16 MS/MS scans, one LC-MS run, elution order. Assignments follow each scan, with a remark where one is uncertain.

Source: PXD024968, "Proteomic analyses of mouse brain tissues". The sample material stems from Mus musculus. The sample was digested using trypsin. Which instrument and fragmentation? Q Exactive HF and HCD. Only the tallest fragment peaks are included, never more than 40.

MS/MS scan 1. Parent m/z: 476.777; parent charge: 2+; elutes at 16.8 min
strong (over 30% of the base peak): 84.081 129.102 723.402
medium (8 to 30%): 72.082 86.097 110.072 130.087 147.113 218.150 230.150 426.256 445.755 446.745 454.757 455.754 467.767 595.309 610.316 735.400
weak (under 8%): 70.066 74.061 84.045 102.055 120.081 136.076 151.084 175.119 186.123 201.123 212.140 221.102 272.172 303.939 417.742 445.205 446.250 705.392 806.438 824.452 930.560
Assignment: TKIQLEAK + a sodium ion in place of a proton (+21.982 Da) (site open) - 90%
Precursor neutral mass: 951.539 Da
Labelled peaks: 129.102 [y1-18] | 84.081 [imm K-17] | 723.402 [y6] | 218.150 [y2] | 147.113 [y1] | 735.400 [b6] | 130.087 [y1-17] | 610.316 [y5] | 86.097 [imm L/I] | 230.150 [b2] | 467.767 [prec-18^2] | 426.256 [y7^2] | 84.045 [imm Q-17] | 74.061 [a1] | 705.392 [y6-18] | 212.140 [b2-18] | 806.438 [b7] | 417.742 [y7-17^2] | 201.123 [y2-17]

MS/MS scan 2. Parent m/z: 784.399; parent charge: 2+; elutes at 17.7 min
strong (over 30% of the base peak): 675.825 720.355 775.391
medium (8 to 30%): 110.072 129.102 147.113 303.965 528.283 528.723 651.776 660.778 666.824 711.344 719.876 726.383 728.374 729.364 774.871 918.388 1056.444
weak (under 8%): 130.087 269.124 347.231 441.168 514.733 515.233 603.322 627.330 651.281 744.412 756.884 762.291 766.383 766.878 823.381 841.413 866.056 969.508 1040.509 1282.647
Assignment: ERIEAQNKPFDAK plus a sodium ion in place of a proton (+21.982 Da), site not determined - 90%
Precursor neutral mass: 1566.783 Da
Labelled peaks: 775.391 [prec-18^2] | 675.825 [b11^2] | 711.344 [b12^2] | 719.876 [y12^2] | 528.283 [b4] | 129.102 [y1-18] | 147.113 [y1] | 666.824 [b11-18^2] | 841.413 [b7] | 1040.509 [y9] | 1282.647 [y11] | 269.124 [b2-17] | 969.508 [b8] | 130.087 [y1-17]

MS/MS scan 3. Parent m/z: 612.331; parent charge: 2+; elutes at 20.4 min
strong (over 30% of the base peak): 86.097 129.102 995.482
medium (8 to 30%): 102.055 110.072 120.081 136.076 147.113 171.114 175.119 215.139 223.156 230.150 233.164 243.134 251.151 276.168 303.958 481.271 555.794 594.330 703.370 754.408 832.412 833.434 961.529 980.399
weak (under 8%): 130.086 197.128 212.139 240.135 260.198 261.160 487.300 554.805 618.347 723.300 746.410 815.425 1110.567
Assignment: IGAEVYH[Carbamidomethyl]HLK - 35%; IGAEVYHH[Carbamidomethyl]LK - 35%
Precursor neutral mass: 1222.647 Da
Labelled peaks (first sequence): 129.102 [y1-18] | 86.097 [imm L/I] | 147.113 [y1] | 110.072 [imm H] | 555.794 [y9^2] | 754.408 [y5] | 171.114 [b2] | 102.055 [imm E] | 136.076 [imm Y] | 130.086 [y1-17] | 1110.567 [y9] | 260.198 [y2]

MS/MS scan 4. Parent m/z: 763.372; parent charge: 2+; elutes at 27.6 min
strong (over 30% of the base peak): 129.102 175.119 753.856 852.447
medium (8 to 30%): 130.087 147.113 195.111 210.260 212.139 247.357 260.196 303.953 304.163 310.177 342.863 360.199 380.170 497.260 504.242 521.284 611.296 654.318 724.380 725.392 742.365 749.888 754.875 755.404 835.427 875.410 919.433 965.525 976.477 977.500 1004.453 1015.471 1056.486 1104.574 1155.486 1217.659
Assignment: RVQHELEEAEER picked at isotope +1 - 80%
Precursor neutral mass: 1524.729 Da (M+1 peak)
Labelled peaks: 175.119 [y1] | 1004.453 [y8] | 304.163 [y2] | 611.296 [b10^2] | 875.410 [y7] | 504.242 [y4]

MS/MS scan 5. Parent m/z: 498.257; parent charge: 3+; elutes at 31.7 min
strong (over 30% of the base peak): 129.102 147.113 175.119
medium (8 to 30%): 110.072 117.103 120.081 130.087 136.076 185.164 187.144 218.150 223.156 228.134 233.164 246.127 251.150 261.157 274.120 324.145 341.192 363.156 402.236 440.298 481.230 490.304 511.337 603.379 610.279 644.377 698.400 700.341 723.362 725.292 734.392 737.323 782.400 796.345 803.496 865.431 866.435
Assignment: no confident match
Precursor neutral mass: 1491.749 Da

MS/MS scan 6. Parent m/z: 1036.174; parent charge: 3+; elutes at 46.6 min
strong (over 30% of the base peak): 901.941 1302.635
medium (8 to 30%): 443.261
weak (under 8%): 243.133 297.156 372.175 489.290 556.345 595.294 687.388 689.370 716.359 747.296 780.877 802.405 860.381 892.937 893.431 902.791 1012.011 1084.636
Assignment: unknown
Precursor neutral mass: 3105.500 Da

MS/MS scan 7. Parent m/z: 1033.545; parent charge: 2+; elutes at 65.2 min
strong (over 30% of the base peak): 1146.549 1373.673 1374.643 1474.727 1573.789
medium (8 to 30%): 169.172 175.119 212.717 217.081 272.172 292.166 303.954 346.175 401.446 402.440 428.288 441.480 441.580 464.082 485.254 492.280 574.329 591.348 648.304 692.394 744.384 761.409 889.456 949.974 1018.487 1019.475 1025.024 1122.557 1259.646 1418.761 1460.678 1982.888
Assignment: LSYKVTNLQEGAIYYFR picked at isotope +1 - 99%
Chemical formula: C97H145N23O27 | Calculated monoisotopic mass: 2064.0680 Da | Protein: Titin (Ttn, A2ASS6) | Position in protein: 28123-28139 | Organism: Mus musculus | Precursor neutral mass: 2065.075 Da (M+1 peak) | Residues whose order the peaks leave open: L1-K4, G11-A12, Y15-F16
Labelled peaks: 1474.727 [y12] | 1573.789 [y13] | 1146.549 [y9] | 1373.673 [y11] | 591.348 [b5] | 292.166 [internal YK] | 175.119 [y1] | 889.456 [y7] | 1259.646 [y10] | 346.175 [b3-18] | 692.394 [b6] | 1018.487 [y8] | 485.254 [y3] | 492.280 [b4] | 574.329 [b5-17] | 648.304 [y4] | 761.409 [y5] | 744.384 [y5-17]

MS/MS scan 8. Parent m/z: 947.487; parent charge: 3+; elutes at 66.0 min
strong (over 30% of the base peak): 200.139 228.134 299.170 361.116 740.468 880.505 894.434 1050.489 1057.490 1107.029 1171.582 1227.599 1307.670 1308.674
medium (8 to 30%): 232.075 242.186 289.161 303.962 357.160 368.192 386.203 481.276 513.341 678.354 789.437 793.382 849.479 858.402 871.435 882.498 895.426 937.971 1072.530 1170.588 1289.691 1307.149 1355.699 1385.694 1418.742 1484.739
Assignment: NLASLKIPSAEMNDKGLYTFEVENR picked at isotope +1 - 99%
Chemical formula: C124H199N33O41S | Calculated monoisotopic mass: 2838.4222 Da | Protein: Titin (Ttn, A2ASS6) | Position in protein: 7586-7610 | Organism: Mus musculus | Precursor neutral mass: 2839.439 Da (M+1 peak) | Residues whose order the peaks leave open: N1-L2, L5-K6, P8-E11, M12-D14, F20-E23, N24-R25
Labelled peaks: 1227.599 [y10] | 740.468 [b7] | 1050.489 [y18^2] | 228.134 [b2] | 1057.490 [y8] | 200.139 [a2] | 894.434 [y7] | 361.116 [internal MND] | 1171.582 [y9 M+1] | 299.170 [b3] | 1107.029 [y19^2] | 368.192 [b4-18] | 481.276 [b5-18] | 1170.588 [y9] | 289.161 [y2] | 1355.699 [y11] | 858.402 [y14^2] | 386.203 [b4] | 871.435 [y23^3] | 678.354 [y11^2] | 1484.739 [b14] | 793.382 [y6] | 242.186 [internal LK]

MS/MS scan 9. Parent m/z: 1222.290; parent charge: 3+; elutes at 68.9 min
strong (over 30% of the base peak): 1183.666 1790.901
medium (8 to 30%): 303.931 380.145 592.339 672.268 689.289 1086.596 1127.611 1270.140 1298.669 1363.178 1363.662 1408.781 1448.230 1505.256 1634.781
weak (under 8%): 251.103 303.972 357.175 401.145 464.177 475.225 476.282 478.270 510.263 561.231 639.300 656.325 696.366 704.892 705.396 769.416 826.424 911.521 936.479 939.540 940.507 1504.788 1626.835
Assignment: VLAENEIGIGEPC[Carbamidomethyl]ETTEPVKAAEVPAPIRDLSMK picked at isotope +1 - 60%
Precursor neutral mass: 3663.848 Da (M+1 peak)
Labelled peaks: 1408.781 [y13-18] | 1363.178 [y25^2] | 1127.611 [y10] | 1448.230 [y27^2] | 1270.140 [y23^2] | 639.300 [b6-17] | 656.325 [b6] | 1504.788 [y28^2] | 826.424 [b8] | 705.396 [y13-18^2 M+1] | 510.263 [b5-17] | 704.892 [y13-18^2] | 478.270 [y4] | 911.521 [y17^2] | 769.416 [b7] | 357.175 [internal NEI]

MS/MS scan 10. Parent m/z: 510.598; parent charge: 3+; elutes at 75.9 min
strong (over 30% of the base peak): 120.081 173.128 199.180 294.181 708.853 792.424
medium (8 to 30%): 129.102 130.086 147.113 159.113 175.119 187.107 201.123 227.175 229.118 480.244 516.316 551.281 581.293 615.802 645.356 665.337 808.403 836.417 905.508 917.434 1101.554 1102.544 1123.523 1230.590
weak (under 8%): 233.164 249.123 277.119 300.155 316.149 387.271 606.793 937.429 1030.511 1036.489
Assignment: unknown
Precursor neutral mass: 1528.772 Da

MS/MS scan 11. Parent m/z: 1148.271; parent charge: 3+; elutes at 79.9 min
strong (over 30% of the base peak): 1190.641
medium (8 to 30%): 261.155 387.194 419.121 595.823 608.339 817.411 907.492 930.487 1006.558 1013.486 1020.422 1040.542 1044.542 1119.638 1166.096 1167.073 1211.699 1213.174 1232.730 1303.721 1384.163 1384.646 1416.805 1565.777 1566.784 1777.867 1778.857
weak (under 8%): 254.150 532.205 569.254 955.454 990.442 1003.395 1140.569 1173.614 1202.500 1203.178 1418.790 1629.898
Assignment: ATVDAEGNFDPRPVETLNVIIPEKLDSFINK picked at isotope +1 - 90%
Chemical formula: C154H245N39O50 | Calculated monoisotopic mass: 3440.7828 Da | Protein: Ryanodine receptor 1 (Ryr1, E9PZQ0) | Position in protein: 2728-2758 | Organism: Mus musculus | Precursor neutral mass: 3441.791 Da (M+1 peak) | Residues whose order the peaks leave open: A1-D10, P11-L17, N18-V19, P22-D26, S27-I29, N30-K31
Labelled peaks: 1190.641 [y10] | 1211.699 [y21^2] | 1303.721 [y11] | 1166.096 [b22-18^2] | 1416.805 [y12] | 1020.422 [b10] | 595.823 [y10^2] | 261.155 [y2] | 1013.486 [b19^2] | 608.339 [y5] | 1203.178 [y21-17^2] | 1003.395 [b10-17] | 1173.614 [y10-17] | 254.150 [b3-18] | 569.254 [b6-18] | 1629.898 [y14] | 955.454 [b18-17^2]

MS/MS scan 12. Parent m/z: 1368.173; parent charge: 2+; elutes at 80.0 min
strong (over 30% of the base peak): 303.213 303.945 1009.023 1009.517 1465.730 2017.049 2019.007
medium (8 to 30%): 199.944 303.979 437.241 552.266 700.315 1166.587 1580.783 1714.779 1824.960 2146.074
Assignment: AMLSWEPPLEDGGSEITNYIIDKR picked at isotope +1 - 60%
Precursor neutral mass: 2734.331 Da (M+1 peak)
Labelled peaks: 1009.517 [y18^2 M+1] | 2017.049 [y18] | 1009.023 [y18^2] | 303.213 [y2] | 1166.587 [y20^2] | 1580.783 [y14] | 2146.074 [y19] | 552.266 [internal PPLED] | 700.315 [b6-18] | 437.241 [internal EPPL]

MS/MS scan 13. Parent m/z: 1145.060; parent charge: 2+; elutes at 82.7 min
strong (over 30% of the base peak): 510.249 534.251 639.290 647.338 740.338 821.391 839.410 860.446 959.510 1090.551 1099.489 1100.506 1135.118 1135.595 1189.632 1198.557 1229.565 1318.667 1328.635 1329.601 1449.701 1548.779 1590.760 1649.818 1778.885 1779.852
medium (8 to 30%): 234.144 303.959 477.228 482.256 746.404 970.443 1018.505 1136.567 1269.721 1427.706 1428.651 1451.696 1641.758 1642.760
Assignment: ALGMHETVMEVMVNVLGGGESK picked at isotope +1 - 99%
Chemical formula: C96H162N26O32S3 | Calculated monoisotopic mass: 2287.1011 Da | Precursor neutral mass: 2288.105 Da (M+1 peak) | Residues whose order the peaks leave open: A1-H5, G18-E20, S21-K22
Labelled peaks: 534.251 [y6] | 1449.701 [y14] | 1090.551 [y11] | 839.410 [b8] | 647.338 [y7] | 1649.818 [y16] | 860.446 [y9] | 639.290 [b6] | 1198.557 [b11] | 1099.489 [b10] | 510.249 [b5] | 1318.667 [y13] | 1778.885 [y17] | 740.338 [b7] | 1189.632 [y12] | 1548.779 [y15] | 821.391 [b15^2] | 1329.601 [b12] | 959.510 [y10] | 1428.651 [b13] | 482.256 [a5] | 970.443 [b9] | 1642.760 [b15 M+1] | 746.404 [y8] | 477.228 [y5] | 234.144 [y2] | 1641.758 [b15]

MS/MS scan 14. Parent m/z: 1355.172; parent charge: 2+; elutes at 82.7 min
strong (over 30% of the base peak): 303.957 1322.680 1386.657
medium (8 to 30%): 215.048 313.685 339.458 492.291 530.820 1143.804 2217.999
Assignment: EVRVEESTQVGGDPFPAVFGDFLGR picked at isotope +1 - 60%
Precursor neutral mass: 2708.329 Da (M+1 peak)
Labelled peaks: 1386.657 [b13] | 1322.680 [y12] | 492.291 [y4]

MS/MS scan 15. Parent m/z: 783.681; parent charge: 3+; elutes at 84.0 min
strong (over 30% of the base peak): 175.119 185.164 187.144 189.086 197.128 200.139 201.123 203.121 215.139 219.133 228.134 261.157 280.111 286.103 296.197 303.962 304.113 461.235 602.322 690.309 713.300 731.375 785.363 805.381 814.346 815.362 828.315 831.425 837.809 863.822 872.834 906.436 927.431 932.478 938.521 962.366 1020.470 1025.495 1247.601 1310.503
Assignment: TSDMGGYATC[Carbamidomethyl]HDFTEAVITALS picked at isotope +2 - 60%
Precursor neutral mass: 2348.021 Da (M+2 peak)
Labelled peaks: 872.834 [b16^2] | 304.113 [b3] | 219.133 [y2] | 201.123 [y2-18] | 863.822 [b16-18^2] | 828.315 [b15-18^2] | 286.103 [b3-18] | 189.086 [b2]

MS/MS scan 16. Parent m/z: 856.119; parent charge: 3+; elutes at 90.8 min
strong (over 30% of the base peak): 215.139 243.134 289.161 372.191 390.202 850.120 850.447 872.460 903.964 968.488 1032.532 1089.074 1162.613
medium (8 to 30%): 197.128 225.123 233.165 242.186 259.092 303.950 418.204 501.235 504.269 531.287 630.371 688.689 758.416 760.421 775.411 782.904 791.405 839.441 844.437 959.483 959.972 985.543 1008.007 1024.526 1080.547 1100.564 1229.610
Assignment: unassigned
Precursor neutral mass: 2565.335 Da